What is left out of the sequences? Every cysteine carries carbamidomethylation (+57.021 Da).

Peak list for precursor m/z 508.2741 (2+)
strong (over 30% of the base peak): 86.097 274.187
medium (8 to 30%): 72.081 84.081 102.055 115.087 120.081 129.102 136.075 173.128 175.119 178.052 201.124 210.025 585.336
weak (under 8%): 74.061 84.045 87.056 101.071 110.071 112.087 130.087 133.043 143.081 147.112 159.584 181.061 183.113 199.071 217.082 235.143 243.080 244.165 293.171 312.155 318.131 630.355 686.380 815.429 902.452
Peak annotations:
| m/z | ion |
|---|---|
| 175.119 | y1 +R |
| 274.187 | y2 +V |
| 585.336 | y5 +PVD |
| 293.171 | y5^2+ |
| 686.380 | y6 +T |
| 815.429 | y7 +E |
| 902.452 | y8 +S |
| 201.124 | b2 +IS |
| 183.113 | b2-18 |
| 312.155 | b3-18 |
| 173.128 | a2 |
| 199.071 | int SE-18 |
| 217.082 | int SE |
| 318.131 | int SET |
| 72.081 | imm(V) |
| 74.061 | imm(T) |
| 84.045 | imm(E-18) |
| 86.097 | imm(L/I) |
| 102.055 | imm(E) |
| 112.087 | imm(R-17) |
Sequence: ISETPVDVR
Posterior probability: 99%
Formula: C43H74N12O16 | Calculated mass: 1014.5346 Da | Precursor error: -0.9 ppm | Intensity explained: 66% | Bonds covered: 6 of 8 | Termini: one end was not made by the enzyme

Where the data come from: The sample was obtained from Homo sapiens. Conditions of this sample: material: cerebrospinal fluid. Proteins were proteolysed with trypsin. Instrument: Q Exactive. Fragment m/z values are singly charged equivalents where a charge could be assigned, and as recorded otherwise.